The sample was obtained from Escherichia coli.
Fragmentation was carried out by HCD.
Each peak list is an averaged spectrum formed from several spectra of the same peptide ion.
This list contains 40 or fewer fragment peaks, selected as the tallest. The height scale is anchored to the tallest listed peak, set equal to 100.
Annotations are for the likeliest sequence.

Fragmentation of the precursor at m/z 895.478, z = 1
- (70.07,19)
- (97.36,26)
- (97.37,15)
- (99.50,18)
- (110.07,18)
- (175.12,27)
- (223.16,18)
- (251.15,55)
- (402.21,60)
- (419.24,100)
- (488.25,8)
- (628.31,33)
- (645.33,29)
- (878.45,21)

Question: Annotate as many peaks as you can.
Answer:
- 175.12: y1 +R
- 419.24: y3 +PF
- 645.33: y5 +PE
- 251.15: b2 +HL
- 628.31: y5-NH3
- 223.16: a2
- 878.45: prec-NH3
- 70.07: P immonium
- 110.07: H immonium

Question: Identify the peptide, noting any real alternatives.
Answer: HLPEPFR (confident)